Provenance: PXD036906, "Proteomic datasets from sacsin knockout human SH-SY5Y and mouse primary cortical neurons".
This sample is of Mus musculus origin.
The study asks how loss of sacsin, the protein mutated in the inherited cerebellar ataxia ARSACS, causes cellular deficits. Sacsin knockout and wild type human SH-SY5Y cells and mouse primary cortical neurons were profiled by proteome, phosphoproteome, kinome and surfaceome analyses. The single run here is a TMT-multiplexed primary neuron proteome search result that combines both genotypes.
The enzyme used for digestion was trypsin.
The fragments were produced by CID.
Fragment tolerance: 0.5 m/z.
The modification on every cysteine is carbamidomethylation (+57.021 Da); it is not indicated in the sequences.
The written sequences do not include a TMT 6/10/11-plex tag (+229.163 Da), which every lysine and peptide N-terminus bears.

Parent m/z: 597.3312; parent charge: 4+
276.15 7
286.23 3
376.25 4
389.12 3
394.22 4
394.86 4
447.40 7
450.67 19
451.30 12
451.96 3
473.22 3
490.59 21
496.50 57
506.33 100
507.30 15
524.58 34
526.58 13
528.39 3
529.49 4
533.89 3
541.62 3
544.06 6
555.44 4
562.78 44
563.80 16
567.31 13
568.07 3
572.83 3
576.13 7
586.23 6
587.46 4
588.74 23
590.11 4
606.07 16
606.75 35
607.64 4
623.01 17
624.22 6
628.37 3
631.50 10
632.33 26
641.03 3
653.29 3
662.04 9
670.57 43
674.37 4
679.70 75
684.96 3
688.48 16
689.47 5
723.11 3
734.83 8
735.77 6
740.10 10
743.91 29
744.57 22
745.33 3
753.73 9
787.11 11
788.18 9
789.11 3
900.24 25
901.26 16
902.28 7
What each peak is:
y1 +K	376.25
y7^2	506.33
y8^2 +L	562.78
y9^2 +S	606.75
y10^2 +Q	670.57
y11^2 +F	743.91
y11^3	496.50
b4	674.37
b7^2 +LIF	524.58
b8^2 +Q	588.74
b9^2 +S	632.33
b10^2 +L	688.48
b9-18^2	623.01
b10-18^2	679.70
Proposed peptide: SLEDLIFQSLPENASHK - high, 99%
Molecular formula: C101[13C]8H174N24[15N]2O33 | Monoisotopic mass: 2385.2946 Da | Mass error: +0.5 ppm | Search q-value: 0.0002 | From protein: Arginyl-tRNA--protein transferase 1 (Ate1, Q9Z2A5) | Measured neutral mass: 2385.296 Da